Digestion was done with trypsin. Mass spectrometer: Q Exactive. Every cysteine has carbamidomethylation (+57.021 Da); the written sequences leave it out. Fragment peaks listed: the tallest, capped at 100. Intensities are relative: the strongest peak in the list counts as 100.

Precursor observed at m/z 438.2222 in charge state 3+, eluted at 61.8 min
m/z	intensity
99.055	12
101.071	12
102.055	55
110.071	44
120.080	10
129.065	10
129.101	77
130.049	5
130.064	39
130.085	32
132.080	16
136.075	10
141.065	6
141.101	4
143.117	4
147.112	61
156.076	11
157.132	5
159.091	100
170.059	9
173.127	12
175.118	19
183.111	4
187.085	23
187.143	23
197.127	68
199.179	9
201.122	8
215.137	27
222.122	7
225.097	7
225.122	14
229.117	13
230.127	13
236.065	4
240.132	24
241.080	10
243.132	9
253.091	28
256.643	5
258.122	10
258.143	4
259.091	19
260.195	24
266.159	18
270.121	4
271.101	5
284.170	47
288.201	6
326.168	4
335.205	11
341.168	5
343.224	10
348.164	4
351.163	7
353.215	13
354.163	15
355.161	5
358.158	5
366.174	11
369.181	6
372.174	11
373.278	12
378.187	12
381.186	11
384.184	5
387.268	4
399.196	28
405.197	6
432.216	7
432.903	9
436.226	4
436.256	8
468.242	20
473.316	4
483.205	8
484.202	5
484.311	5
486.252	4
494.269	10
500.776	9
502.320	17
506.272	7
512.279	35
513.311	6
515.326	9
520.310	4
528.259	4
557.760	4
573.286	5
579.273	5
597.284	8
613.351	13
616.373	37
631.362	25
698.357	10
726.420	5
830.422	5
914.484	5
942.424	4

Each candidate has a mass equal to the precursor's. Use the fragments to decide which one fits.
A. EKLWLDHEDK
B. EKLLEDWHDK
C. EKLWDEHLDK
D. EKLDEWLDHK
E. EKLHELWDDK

It's D: EKLDEWLDHK.

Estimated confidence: 99%
Peak annotations: 159.091 imm. W, 129.101 y_1-H2O, 147.112 y_1, 102.055 a_1, 284.170 y_2, 110.071 imm. H, 512.279 y_4, 130.085 y_1-NH3, 399.196 y_3, 240.132 b_2-H2O, 468.242 b_4-H2O, 266.159 y_2-H2O, 353.215 b_3-H2O, 366.174 internal LDH, 381.186 y_3-H2O, 698.357 y_5, 494.269 y_4-H2O, 597.284 b_5-H2O, 432.216 precursor-H2O 3+, 405.197 y_6-H2O 2+, 256.643 y_4 2+, 341.168 y_5-NH3 2+, 358.158 internal LDE, 258.143 b_2, 528.259 y_8 2+, 486.252 b_4, 942.424 y_7